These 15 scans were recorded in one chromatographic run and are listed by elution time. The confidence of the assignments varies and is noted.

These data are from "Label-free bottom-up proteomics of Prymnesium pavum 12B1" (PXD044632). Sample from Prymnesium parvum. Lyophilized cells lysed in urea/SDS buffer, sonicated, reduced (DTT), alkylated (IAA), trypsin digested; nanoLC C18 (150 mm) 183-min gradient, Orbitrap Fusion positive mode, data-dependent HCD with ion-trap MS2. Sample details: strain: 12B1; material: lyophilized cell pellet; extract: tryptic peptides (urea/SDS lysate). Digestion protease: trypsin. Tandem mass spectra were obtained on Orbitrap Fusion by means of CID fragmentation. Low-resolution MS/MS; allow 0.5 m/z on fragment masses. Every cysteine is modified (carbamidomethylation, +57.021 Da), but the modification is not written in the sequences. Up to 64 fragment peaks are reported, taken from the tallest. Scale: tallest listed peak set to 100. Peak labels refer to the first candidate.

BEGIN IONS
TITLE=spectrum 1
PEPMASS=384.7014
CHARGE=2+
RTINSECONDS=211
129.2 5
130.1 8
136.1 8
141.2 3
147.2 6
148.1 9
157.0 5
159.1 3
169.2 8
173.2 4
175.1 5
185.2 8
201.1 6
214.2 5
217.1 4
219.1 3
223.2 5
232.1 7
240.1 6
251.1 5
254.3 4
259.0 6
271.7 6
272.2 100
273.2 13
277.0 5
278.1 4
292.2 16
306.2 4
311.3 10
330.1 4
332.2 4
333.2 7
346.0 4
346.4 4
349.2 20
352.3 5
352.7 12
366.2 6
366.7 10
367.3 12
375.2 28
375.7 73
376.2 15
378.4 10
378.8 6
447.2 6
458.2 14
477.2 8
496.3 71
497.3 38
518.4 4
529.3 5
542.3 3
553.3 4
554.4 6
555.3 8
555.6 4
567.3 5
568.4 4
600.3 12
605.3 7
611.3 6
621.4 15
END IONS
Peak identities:
| m/z | ion |
|---|---|
| 141.2 | a2 |
| 169.2 | b2 |
| 175.1 | y1 |
| 272.2 | y2 |
| 311.3 | b4 |
| 349.2 | y7++ |
| 375.7 | precursor-H2O++ |
| 458.2 | y4 |
| 529.3 | y5 |
| 600.3 | y6 |
Suggested sequence: APAAGEPR (fairly confident)
Mods: none; Share of listed intensity explained: 35%; Protein match: Uncharacterized protein (AB1Y20_012749, A0AB34IIR4); Protein positions: 109-116; Residues the ladder does not order: G5-E6

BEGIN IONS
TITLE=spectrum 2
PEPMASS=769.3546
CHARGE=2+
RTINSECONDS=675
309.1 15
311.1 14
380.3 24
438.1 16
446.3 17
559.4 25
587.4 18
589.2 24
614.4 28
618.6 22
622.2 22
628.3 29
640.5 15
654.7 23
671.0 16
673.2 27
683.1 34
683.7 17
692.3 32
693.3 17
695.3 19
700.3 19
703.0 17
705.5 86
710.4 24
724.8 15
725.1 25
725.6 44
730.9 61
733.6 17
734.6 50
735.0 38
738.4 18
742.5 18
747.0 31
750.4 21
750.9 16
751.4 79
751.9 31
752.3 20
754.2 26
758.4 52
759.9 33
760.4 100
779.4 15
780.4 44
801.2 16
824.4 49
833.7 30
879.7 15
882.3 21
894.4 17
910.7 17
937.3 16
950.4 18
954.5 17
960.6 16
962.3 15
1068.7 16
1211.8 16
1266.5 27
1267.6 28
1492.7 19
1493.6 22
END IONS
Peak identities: none
Suggested sequence: unidentified

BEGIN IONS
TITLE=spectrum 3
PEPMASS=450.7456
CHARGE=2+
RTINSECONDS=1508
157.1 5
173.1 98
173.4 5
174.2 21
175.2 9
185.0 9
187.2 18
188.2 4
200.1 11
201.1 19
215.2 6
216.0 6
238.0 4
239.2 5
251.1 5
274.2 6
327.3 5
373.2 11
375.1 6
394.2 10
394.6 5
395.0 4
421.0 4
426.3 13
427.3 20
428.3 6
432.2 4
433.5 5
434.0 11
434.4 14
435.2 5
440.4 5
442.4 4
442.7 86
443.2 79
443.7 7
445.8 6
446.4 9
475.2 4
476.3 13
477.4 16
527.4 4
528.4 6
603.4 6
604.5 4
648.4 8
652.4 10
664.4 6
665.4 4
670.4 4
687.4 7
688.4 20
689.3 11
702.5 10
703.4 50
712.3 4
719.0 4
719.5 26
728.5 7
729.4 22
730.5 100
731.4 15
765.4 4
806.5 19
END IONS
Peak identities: none
Suggested sequence: no confident match

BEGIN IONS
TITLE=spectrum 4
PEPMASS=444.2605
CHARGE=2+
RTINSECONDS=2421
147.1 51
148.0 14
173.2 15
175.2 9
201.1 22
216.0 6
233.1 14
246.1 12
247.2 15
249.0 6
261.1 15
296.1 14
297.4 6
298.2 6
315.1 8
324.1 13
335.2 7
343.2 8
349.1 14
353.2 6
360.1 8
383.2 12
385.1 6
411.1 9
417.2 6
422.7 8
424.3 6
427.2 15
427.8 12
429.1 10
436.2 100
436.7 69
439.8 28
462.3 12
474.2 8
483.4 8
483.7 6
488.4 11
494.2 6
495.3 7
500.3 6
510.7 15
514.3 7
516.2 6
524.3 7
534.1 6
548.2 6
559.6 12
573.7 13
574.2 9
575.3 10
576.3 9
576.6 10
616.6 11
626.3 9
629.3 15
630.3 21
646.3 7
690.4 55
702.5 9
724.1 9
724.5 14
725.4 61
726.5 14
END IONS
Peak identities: none
Suggested sequence: none found

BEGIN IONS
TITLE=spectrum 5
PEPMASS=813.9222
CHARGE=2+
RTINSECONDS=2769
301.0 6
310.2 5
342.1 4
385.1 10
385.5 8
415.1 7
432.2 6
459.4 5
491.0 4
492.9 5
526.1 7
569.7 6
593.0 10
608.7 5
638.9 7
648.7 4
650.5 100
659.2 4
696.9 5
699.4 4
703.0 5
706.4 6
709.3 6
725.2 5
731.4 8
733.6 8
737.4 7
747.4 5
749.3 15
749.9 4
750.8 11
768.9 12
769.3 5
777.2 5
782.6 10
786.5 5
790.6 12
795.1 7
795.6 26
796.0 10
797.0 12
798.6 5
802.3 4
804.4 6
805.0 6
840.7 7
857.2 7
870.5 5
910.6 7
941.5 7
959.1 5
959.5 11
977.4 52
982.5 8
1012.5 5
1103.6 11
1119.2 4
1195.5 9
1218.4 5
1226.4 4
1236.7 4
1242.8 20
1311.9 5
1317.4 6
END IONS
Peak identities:
| m/z | ion |
|---|---|
| 385.1 | y3 |
| 432.2 | b5 |
| 650.5 | y6 |
| 749.3 | y7 |
| 805.0 | precursor-H2O++ |
| 959.5 | b11-H2O |
| 977.4 | b11 |
| 1195.5 | y12 |
| 1242.8 | b14 |
Suggested sequence: ASTTAGSSSQVPPAPLR (leaning)

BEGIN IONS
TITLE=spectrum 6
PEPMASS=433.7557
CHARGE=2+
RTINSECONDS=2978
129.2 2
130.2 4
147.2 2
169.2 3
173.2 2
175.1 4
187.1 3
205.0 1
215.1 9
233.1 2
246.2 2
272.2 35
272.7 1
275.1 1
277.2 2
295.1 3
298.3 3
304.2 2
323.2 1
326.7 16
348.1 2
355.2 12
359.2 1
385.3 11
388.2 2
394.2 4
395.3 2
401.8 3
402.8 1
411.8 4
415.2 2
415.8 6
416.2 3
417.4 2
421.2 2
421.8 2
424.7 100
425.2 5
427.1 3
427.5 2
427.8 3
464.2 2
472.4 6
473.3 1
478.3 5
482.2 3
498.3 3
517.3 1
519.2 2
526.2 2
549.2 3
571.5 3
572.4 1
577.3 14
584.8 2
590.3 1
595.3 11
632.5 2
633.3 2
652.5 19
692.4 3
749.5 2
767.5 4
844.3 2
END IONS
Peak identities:
| m/z | ion |
|---|---|
| 175.1 | y1 |
| 187.1 | a2 |
| 215.1 | b2 |
| 272.2 | y2 |
| 298.3 | y5++ |
| 326.7 | y6++ |
| 385.3 | y3 |
| 424.7 | precursor-H2O++ |
| 464.2 | b5-H2O |
| 482.2 | b5 |
| 498.3 | y4 |
| 577.3 | b6-H2O |
| 595.3 | b6 or y5 |
| 652.5 | y6 |
| 692.4 | b7 |
| 767.5 | y7 |
Suggested sequence: VDGPIIPR (fairly confident)
Mods: none; Share of listed intensity explained: 66%; Protein match: Thioredoxin domain-containing protein (AB1Y20_008900, A0AB34K0L2); Protein positions: 101-108; Residues the ladder does not order: none

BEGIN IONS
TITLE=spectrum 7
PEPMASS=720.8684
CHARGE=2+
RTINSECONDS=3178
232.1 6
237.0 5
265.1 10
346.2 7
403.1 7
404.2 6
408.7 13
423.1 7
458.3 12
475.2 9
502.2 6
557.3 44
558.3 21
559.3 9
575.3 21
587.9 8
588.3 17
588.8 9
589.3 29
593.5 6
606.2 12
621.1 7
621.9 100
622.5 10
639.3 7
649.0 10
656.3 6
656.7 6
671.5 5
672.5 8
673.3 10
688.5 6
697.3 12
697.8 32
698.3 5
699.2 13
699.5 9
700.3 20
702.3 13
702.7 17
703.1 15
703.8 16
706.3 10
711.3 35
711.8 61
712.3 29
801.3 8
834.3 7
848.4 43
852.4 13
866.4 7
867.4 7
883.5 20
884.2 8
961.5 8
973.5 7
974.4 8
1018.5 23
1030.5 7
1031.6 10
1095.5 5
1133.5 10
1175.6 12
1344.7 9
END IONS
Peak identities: none
Suggested sequence: no reliable match

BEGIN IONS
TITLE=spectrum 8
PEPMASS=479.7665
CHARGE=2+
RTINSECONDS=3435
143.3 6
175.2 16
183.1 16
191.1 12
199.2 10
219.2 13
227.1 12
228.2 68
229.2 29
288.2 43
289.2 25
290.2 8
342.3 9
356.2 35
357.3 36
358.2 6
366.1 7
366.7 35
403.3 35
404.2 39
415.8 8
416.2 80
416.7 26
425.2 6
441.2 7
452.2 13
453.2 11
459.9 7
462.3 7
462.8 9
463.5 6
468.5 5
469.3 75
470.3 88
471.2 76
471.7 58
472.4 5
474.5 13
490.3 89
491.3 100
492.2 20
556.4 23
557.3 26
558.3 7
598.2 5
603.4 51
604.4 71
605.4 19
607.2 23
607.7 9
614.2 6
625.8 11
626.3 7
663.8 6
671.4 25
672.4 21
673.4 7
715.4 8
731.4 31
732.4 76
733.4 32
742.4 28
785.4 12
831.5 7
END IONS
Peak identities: none
Suggested sequence: unidentified

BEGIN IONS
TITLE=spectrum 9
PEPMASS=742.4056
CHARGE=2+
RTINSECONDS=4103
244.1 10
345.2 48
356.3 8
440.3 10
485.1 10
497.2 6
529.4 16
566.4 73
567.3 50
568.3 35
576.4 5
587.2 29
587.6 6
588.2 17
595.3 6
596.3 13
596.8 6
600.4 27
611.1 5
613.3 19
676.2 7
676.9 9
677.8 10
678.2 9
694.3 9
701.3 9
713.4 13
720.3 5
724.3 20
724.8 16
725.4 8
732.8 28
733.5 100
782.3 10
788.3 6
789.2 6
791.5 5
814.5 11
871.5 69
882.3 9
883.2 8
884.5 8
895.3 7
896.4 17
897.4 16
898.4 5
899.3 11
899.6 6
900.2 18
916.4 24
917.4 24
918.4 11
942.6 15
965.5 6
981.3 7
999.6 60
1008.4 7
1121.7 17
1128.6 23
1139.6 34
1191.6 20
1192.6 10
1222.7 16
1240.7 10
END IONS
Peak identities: none
Suggested sequence: unassigned

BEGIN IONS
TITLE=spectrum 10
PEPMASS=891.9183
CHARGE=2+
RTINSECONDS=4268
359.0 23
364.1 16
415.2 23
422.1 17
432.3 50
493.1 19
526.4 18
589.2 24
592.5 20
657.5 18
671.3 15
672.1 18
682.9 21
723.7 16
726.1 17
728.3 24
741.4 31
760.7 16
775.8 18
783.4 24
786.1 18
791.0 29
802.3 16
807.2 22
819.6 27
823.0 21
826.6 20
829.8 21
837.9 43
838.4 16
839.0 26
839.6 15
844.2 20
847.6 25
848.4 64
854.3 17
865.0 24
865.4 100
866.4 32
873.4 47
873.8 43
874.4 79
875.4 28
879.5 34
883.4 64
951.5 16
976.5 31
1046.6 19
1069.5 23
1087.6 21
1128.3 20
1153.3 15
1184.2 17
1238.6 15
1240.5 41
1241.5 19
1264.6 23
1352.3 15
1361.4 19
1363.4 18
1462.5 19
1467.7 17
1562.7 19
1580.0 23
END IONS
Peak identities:
| m/z | ion |
|---|---|
| 415.2 | y4-NH3 |
| 432.3 | y4 |
| 592.5 | b5 |
| 807.2 | b7 |
| 976.5 | y10 |
| 1087.6 | y11-NH3 |
| 1238.6 | b12 |
| 1562.7 | b15-NH3 |
Suggested sequence: VAYEESQDTSGALDLGK (doubtful)

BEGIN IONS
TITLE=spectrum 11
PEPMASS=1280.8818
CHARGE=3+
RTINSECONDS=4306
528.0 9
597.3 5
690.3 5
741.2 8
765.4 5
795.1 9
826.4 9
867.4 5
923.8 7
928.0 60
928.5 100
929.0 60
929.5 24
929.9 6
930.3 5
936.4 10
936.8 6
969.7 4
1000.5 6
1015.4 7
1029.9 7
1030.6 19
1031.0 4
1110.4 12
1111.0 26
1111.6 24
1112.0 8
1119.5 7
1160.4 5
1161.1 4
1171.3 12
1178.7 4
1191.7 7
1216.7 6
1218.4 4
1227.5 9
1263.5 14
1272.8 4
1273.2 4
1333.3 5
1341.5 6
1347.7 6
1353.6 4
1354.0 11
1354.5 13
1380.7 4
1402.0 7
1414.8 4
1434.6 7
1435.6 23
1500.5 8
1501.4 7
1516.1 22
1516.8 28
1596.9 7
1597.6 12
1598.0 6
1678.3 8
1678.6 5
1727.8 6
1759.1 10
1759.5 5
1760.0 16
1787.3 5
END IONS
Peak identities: none
Suggested sequence: no confident match

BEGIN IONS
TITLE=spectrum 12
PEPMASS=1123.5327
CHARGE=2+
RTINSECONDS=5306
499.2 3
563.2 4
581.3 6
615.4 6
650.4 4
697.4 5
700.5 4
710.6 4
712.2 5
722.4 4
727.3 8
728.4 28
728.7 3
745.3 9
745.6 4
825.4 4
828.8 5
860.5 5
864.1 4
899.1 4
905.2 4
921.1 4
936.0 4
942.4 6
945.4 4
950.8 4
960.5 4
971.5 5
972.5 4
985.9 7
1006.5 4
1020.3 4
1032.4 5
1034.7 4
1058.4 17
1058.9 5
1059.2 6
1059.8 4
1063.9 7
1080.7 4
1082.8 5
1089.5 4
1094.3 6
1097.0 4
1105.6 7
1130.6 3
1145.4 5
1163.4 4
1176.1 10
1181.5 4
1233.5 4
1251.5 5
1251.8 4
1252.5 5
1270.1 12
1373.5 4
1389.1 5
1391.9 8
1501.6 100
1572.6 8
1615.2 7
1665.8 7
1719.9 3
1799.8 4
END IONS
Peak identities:
| m/z | ion |
|---|---|
| 499.2 | a5 |
| 563.2 | y5 |
| 650.4 | y6 |
| 727.3 | b7-H2O |
| 728.4 | b7-NH3 |
| 745.3 | b7 |
| 825.4 | b8-NH3 |
| 1006.5 | y10 |
| 1058.4 | y21-H2O++ or y21-NH3++ |
| 1501.6 | y15 |
| 1572.6 | y16 |
| 1665.8 | b17-H2O |
Suggested sequence: LGNIEFAPPADDGAEVSSPTMK (leaning)

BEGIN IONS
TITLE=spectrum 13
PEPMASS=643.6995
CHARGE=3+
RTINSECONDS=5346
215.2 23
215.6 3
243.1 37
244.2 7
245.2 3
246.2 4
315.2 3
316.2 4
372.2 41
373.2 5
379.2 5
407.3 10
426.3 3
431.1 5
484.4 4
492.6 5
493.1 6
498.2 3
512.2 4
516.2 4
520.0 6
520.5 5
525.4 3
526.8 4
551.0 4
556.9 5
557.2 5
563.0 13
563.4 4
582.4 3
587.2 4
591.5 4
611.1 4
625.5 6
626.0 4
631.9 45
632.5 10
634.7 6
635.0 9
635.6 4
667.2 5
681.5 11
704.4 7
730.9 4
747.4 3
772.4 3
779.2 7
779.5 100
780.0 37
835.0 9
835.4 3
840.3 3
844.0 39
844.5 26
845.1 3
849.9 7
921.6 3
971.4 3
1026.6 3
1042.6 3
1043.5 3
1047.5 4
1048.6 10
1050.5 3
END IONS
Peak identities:
| m/z | ion |
|---|---|
| 215.2 | a2 |
| 243.1 | b2 |
| 372.2 | b3 |
| 373.2 | b3 isotope |
| 526.8 | y10++ |
| 563.0 | y16+++ |
| 631.9 | y12++ |
| 667.2 | b6 |
| 681.5 | y6 |
| 779.5 | y15++ |
| 835.0 | y16-H2O++ |
| 844.0 | y16++ |
Suggested sequence: LEEPVVPIGWGAPRPIAK (fairly confident)
Mods: none; Share of listed intensity explained: 53%; Protein match: glucan endo-1,3-beta-D-glucosidase (AB1Y20_000769, A0AB34K8Y8); Protein positions: 583-600; Residues the ladder does not order: L1-E2, P4-V6, P7-I8, G9-A12, P13-K18

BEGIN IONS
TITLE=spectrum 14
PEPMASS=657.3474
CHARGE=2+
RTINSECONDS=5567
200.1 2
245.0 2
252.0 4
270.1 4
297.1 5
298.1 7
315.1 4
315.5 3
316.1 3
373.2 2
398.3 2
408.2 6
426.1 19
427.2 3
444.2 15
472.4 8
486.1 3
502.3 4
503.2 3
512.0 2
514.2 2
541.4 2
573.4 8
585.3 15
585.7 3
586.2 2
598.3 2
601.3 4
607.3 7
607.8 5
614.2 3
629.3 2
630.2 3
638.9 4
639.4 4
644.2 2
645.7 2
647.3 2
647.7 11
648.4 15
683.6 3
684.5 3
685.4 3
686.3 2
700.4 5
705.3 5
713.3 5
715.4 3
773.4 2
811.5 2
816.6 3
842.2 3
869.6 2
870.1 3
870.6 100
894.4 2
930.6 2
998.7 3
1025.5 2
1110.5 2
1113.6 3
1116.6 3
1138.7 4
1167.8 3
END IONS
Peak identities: none
Suggested sequence: unidentified

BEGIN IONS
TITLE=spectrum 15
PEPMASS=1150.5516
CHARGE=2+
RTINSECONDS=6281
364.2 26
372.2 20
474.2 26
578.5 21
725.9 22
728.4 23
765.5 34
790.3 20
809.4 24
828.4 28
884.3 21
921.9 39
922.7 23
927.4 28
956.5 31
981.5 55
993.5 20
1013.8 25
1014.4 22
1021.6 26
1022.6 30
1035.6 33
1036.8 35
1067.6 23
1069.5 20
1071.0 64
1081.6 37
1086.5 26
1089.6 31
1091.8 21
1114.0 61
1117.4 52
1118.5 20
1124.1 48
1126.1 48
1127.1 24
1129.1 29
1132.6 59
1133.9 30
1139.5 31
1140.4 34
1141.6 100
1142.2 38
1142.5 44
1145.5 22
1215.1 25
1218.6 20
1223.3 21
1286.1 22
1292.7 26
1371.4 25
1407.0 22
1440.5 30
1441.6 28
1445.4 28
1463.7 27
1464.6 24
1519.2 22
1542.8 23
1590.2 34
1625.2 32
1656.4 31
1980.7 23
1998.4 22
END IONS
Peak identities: none
Suggested sequence: no peptide assigned